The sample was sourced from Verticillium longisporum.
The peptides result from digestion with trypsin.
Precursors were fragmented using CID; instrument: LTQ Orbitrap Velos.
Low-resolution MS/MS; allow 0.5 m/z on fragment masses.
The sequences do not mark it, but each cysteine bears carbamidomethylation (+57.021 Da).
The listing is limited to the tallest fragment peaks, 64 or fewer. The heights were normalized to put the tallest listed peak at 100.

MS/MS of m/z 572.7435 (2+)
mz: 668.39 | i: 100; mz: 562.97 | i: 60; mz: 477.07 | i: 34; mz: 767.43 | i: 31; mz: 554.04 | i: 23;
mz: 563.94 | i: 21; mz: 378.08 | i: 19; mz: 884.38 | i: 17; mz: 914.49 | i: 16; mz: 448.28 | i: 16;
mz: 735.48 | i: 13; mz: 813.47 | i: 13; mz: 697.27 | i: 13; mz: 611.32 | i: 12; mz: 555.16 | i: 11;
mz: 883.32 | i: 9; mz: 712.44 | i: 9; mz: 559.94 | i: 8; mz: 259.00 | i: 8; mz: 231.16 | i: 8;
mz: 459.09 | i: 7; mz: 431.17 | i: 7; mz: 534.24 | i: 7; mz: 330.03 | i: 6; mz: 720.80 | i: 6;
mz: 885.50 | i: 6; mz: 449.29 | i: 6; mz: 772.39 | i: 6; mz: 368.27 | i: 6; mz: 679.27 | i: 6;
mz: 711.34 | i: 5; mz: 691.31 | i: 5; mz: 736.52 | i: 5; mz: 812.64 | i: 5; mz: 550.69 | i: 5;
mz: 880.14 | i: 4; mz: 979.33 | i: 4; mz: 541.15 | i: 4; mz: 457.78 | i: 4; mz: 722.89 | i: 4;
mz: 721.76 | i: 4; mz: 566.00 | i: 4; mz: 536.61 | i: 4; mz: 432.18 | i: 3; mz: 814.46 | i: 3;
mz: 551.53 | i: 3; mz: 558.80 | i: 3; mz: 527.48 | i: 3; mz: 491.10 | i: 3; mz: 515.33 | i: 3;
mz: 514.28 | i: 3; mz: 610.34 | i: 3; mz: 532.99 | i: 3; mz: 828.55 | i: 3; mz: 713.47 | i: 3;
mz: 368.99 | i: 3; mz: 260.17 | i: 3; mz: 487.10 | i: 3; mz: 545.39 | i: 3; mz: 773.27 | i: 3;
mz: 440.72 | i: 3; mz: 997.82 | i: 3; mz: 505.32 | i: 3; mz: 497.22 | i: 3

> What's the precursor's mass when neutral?
With 1.00728 as the proton mass, (m/z − 1.00728) × 2 = 1143.472 Da.

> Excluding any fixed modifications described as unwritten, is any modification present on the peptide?
No reportable modification.

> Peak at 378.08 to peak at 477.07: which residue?
The gap amounts to 98.99; the matching residue is valine (V) at residue mass 99.07.

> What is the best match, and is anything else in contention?
DDFVGYGEDK
Probability correct: 99%

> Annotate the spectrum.
448.28 is y4 | 611.32 is y5 | 668.39 is y6 | 767.43 is y7 | 914.49 is y8 | 231.16 is b2 | 378.08 is b3 | 477.07 is b4 | 534.24 is b5 | 697.27 is b6 | 883.32 is b8 | 431.17 is y4-NH3 | 459.09 is b4-H2O | 679.27 is b6-H2O

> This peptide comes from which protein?
Glycoside hydrolase family 5 domain-containing protein (BN1723_012490, A0A0G4LIH6), residues 237 to 246 (shared; other genes: 2).

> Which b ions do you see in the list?
b2, b3, b4, b5, b6 and b8.

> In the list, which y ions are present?
y4, y5, y6, y7 and y8.

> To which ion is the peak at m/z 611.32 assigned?
Ion: y5. m/z: 611.32. Corresponds to the last 5 residues (YGEDK), charge 1+.